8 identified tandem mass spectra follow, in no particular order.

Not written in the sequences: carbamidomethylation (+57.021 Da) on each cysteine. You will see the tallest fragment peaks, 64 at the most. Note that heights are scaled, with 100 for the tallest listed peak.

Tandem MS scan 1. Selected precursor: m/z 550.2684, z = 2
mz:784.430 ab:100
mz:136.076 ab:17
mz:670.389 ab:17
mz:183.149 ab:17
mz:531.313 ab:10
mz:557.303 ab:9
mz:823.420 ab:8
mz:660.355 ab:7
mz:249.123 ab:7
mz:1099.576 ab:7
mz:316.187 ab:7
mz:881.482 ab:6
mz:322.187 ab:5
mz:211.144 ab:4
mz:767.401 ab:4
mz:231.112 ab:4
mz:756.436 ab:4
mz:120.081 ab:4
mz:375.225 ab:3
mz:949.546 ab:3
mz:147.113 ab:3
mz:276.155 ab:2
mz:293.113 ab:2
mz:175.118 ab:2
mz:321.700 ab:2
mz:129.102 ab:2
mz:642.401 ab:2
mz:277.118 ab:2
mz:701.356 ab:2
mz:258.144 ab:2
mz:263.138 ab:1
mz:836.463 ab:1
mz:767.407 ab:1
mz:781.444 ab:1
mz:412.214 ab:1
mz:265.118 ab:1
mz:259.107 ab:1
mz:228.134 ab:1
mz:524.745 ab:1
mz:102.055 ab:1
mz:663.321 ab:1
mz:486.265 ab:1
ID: EFYEGVVEK, 99%
Measured neutral mass: 1098.522 Da
Ion assignments: 147.11 is y1+; 276.16 is y2+; 375.23 is y3+; 531.31 is y5+; 660.36 is y6+; 823.42 is y7+; 412.21 is y7++; 277.12 is b2+; 129.10 is y1-H2O+; 258.14 is y2-H2O+; 259.11 is b2-H2O+; 102.06 is a1+; 249.12 is a2+; 120.08 is immonium F; 136.08 is immonium Y

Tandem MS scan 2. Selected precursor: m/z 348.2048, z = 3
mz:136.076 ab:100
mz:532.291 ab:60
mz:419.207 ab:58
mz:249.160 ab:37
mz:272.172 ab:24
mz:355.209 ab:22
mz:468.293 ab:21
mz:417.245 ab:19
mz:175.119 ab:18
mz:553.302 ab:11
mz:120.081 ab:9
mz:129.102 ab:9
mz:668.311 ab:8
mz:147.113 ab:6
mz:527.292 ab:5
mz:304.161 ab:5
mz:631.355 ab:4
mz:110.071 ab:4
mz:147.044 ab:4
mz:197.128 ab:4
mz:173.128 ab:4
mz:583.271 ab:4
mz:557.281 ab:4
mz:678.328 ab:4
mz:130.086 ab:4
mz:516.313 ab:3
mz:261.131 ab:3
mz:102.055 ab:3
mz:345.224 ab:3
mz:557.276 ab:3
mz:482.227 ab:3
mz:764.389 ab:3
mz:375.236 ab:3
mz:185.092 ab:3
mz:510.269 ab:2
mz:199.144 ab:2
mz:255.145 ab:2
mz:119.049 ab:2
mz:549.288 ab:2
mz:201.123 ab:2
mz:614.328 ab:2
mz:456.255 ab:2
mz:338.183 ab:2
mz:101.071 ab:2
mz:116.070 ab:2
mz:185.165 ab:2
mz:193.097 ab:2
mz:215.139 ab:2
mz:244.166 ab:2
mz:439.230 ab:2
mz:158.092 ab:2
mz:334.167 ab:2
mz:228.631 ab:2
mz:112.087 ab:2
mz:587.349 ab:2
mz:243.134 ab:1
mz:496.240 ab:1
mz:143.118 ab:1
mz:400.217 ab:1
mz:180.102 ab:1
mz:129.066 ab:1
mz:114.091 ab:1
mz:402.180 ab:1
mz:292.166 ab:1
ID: KQAQAVLER, 90%
Measured neutral mass: 1041.593 Da
Ion assignments: 175.12 is y1+; 304.16 is y2+; 417.25 is y3+; 516.31 is y4+; 587.35 is y5+; 456.26 is b4+; 228.63 is b4++; 527.29 is b5+; 158.09 is y1-NH3+; 400.22 is y3-NH3+; 120.08 is b2-H2O++; 439.23 is b4-NH3+; 510.27 is b5-NH3+; 255.15 is b5-H2O++; 101.07 is immonium Q; 102.06 is immonium E; 112.09 is immonium R-NH3

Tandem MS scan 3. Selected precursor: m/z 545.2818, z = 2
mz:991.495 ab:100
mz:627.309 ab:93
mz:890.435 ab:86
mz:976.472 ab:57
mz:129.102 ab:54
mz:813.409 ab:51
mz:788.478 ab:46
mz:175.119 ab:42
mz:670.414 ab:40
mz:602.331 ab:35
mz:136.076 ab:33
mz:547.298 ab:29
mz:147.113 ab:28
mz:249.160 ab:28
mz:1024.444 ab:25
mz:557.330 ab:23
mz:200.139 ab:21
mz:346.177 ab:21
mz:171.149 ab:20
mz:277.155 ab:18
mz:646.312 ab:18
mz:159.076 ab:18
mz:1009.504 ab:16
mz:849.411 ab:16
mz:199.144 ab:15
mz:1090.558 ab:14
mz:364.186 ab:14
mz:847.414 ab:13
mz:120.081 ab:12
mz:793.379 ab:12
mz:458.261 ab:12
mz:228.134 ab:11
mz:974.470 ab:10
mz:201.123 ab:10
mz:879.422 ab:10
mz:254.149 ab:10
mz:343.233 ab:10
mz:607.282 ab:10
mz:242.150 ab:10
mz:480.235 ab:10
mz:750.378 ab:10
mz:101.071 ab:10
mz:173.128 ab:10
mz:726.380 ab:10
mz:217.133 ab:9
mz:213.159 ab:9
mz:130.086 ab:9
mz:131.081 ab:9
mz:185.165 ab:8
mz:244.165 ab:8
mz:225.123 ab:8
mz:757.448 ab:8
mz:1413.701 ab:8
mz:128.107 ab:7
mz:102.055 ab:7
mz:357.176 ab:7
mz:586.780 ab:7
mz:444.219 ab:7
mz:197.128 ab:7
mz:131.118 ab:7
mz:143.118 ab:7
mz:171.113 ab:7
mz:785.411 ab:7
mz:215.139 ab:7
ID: LYSVPPEER, 99%
Measured neutral mass: 1088.549 Da
Ion assignments: 175.12 is y1+; 627.31 is y5+; 726.38 is y6+; 813.41 is y7+; 976.47 is y8+; 277.16 is b2+; 364.19 is b3+; 346.18 is b3-H2O+; 249.16 is a2+; 102.06 is immonium E; 136.08 is immonium Y

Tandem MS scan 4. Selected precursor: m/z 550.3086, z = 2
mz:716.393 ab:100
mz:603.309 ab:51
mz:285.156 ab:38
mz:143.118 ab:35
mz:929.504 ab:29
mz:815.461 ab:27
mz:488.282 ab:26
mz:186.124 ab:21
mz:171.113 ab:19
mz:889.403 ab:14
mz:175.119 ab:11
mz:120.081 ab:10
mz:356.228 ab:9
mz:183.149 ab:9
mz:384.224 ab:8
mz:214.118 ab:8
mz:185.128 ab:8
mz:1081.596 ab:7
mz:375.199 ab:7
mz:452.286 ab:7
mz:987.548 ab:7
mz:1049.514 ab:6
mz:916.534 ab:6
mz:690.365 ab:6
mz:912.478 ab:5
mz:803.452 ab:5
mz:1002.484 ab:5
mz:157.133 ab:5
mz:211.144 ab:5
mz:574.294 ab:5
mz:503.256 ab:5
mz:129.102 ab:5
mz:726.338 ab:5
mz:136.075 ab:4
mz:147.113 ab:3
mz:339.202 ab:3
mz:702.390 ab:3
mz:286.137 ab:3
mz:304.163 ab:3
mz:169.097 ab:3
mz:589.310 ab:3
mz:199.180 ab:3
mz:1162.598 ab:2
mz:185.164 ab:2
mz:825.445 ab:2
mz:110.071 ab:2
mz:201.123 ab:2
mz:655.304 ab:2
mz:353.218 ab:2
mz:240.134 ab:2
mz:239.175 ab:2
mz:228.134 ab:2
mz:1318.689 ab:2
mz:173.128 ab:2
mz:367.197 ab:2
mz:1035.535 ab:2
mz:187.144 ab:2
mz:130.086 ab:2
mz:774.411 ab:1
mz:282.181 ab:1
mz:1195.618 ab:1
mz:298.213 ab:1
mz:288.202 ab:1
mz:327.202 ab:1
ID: GLNVLDIAER, 99%
Measured neutral mass: 1098.603 Da
Ion assignments: 175.12 is y1+; 304.16 is y2+; 375.20 is y3+; 488.28 is y4+; 603.31 is y5+; 716.39 is y6+; 815.46 is y7+; 929.50 is y8+; 171.11 is b2+; 285.16 is b3+; 384.22 is b4+; 912.48 is y8-NH3+; 367.20 is b4-NH3+; 143.12 is a2+; 356.23 is a4+; 157.13 is int(IA-CO); 185.13 is int(IA); 186.12 is int(NV-CO); 214.12 is int(NV); 228.13 is int(LN); 327.20 is int(LNV)

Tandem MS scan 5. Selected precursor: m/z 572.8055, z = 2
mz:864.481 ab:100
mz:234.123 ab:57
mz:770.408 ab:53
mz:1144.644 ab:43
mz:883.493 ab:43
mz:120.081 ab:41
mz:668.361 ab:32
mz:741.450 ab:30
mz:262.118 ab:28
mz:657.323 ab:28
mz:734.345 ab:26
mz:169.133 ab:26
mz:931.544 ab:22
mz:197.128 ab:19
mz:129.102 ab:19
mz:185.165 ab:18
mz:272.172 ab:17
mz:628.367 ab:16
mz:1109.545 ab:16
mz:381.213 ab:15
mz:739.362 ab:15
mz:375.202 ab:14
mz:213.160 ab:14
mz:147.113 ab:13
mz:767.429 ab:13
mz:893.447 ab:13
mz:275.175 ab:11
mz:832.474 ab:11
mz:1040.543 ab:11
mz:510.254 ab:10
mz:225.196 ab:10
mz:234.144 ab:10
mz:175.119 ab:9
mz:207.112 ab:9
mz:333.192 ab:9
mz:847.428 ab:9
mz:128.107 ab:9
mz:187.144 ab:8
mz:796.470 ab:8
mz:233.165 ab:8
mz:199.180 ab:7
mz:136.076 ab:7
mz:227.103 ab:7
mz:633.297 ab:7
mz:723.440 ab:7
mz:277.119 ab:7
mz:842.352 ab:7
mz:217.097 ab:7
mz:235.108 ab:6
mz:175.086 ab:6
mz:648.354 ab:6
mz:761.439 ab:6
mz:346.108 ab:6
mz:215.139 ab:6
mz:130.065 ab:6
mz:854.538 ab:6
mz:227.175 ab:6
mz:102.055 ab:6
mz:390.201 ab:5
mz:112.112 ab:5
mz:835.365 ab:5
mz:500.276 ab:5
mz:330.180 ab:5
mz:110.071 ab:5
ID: NFILFEFSK, 99%
Measured neutral mass: 1143.596 Da
Ion assignments: 147.11 is y1+; 234.14 is y2+; 381.21 is y3+; 510.25 is y4+; 657.32 is y5+; 770.41 is y6+; 883.49 is y7+; 262.12 is b2+; 375.20 is b3+; 129.10 is y1-H2O+; 893.45 is b7-H2O+; 234.12 is a2+; 390.20 is int(LFE); 102.06 is immonium E; 120.08 is immonium F

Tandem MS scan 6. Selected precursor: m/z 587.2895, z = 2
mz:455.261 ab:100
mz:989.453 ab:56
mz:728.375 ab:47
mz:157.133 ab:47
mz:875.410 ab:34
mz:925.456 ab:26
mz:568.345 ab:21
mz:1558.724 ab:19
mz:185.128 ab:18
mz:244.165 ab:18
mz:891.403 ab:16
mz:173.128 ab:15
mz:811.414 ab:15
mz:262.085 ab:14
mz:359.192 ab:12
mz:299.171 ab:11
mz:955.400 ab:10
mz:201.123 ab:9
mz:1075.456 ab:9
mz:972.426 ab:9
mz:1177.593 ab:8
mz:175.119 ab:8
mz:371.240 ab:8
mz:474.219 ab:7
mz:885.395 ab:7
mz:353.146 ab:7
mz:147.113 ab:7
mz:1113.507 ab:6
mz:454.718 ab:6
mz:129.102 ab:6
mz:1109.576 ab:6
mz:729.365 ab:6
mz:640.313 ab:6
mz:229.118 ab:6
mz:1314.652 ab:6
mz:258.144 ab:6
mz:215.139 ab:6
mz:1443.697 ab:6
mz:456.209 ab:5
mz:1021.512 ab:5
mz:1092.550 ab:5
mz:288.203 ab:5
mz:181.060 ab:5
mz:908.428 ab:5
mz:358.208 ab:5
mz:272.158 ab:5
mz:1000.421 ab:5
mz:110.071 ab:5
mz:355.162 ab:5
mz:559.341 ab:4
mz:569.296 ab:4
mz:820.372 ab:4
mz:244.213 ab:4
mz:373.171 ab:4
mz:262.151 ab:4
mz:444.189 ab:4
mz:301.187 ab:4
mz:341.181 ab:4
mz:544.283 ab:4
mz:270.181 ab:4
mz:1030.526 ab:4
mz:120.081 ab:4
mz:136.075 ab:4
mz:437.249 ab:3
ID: ALNM[Oxidation]CIPGGPK, 99%
Measured neutral mass: 1172.564 Da
Ion assignments: 147.11 is y1+; 244.17 is y2+; 301.19 is y3+; 358.21 is y4+; 455.26 is y5+; 568.35 is y6+; 728.38 is y7+; 875.41 is y8+; 989.45 is y9+; 185.13 is b2+; 299.17 is b3+; 129.10 is y1-H2O+; 341.18 is y4-NH3+; 811.41 is y8-CH4SO+; 925.46 is y9-CH4SO+; 972.43 is y9-NH3+; 157.13 is a2+; 262.09 is int(NM[Oxidation])

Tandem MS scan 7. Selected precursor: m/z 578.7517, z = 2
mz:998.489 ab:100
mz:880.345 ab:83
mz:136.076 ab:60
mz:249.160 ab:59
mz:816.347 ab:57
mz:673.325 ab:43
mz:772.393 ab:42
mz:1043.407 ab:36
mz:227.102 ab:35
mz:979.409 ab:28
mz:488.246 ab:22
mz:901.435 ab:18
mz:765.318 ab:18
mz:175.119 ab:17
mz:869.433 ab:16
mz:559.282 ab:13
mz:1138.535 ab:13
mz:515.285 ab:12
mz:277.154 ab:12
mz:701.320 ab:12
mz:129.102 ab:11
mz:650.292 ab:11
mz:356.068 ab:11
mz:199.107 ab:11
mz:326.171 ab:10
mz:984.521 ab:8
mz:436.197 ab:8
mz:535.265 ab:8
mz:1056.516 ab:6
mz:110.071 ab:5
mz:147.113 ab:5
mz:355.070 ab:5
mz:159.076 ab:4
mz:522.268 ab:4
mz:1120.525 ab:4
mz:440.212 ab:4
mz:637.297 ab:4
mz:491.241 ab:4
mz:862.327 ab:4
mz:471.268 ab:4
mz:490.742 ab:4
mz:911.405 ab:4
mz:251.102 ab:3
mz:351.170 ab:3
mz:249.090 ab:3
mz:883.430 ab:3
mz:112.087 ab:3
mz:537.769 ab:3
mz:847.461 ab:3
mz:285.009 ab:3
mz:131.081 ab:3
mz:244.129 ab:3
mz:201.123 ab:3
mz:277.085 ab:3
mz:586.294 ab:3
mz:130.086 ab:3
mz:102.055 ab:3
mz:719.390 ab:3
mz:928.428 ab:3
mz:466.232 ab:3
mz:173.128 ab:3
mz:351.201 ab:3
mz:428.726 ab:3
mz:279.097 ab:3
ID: IYDDDVNM[Oxidation]R, 99%
Measured neutral mass: 1155.489 Da
Ion assignments: 175.12 is y1+; 436.20 is y3+; 535.27 is y4+; 650.29 is y5+; 765.32 is y6+; 880.35 is y7+; 1043.41 is y8+; 277.15 is b2+; 471.27 is y4-CH4SO+; 586.29 is y5-CH4SO+; 701.32 is y6-CH4SO+; 816.35 is y7-CH4SO+; 862.33 is y7-H2O+; 979.41 is y8-CH4SO+; 249.16 is a2+; 112.09 is immonium R-NH3; 136.08 is immonium Y

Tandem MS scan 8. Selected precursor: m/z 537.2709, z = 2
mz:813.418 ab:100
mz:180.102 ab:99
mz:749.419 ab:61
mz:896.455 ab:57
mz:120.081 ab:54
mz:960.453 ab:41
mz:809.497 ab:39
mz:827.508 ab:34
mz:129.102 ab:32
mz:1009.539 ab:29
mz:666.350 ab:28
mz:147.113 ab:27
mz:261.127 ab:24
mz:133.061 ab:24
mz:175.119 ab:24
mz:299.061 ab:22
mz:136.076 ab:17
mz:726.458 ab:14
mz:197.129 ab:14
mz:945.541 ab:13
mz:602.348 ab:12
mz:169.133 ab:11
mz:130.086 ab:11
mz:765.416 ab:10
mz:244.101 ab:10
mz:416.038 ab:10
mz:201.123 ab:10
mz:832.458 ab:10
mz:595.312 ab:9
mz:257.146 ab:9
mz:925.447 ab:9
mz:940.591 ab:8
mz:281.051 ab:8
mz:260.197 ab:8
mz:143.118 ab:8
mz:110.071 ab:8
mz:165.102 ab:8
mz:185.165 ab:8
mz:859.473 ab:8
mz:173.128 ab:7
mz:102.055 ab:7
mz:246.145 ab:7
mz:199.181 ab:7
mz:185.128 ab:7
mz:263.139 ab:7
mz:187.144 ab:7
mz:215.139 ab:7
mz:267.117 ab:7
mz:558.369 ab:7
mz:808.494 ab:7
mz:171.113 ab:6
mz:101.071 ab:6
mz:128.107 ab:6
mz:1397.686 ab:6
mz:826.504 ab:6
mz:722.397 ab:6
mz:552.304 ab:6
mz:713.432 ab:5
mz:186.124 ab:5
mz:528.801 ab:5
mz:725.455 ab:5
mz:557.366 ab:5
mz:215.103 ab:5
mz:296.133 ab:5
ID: IM[Oxidation]FAM[Oxidation]TSIK, 99%
Measured neutral mass: 1072.527 Da
Ion assignments: 147.11 is y1+; 260.20 is y2+; 595.31 is y5+; 666.35 is y6+; 813.42 is y7+; 960.45 is y8+; 261.13 is b2+; 129.10 is y1-H2O+; 130.09 is y1-NH3+; 602.35 is y6-CH4SO+; 749.42 is y7-CH4SO+; 896.46 is y8-CH4SO+; 197.13 is b2-CH4SO+; 120.08 is immonium F

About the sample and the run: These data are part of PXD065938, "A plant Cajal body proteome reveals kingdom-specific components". Taxon: Nicotiana benthamiana. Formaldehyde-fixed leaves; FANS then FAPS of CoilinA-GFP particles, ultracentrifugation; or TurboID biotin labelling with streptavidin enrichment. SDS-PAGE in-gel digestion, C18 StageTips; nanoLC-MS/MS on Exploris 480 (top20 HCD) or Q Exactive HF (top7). Proteolysis: trypsin. Fragment peaks have been charge-reduced to 1+ wherever their charge could be determined.